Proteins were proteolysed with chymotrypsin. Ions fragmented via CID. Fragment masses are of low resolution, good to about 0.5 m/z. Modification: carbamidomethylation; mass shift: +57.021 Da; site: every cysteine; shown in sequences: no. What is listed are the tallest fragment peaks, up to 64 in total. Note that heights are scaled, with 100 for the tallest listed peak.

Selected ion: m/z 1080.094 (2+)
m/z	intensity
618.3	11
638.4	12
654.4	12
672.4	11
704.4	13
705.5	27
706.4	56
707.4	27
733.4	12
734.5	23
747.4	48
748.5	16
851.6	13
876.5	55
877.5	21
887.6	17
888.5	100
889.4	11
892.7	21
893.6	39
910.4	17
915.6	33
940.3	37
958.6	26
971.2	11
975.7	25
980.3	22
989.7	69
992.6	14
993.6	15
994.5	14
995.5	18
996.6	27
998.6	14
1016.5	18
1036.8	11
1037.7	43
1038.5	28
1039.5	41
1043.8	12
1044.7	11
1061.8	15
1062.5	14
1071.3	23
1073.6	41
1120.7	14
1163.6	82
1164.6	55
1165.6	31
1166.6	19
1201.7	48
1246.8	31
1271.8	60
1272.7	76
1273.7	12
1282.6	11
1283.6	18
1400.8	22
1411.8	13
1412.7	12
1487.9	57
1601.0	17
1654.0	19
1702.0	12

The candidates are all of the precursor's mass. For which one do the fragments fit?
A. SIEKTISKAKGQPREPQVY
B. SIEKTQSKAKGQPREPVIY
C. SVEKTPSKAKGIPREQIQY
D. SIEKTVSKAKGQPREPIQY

A. Ion types: b and y; matched: 20 for A, 7 for B, 2 for C and 7 for D.

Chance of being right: 99%
Peak annotations:
618.3	y5-NH3
654.4	b6-H2O
672.4	b6
851.6	y15++
887.6	b8
888.5	y7
889.4	y7 13C
915.6	y16++
940.3	b17++
958.6	b9
980.3	y17++
989.7	b18++
998.6	y8-H2O
1016.5	y8
1036.8	y18++
1071.3	parent-H2O++
1073.6	y9
1201.7	y10
1271.8	b12
1272.7	y11
1273.7	y11 13C
1400.8	y12
1487.9	y13
1601.0	y14
1654.0	b15
1702.0	y15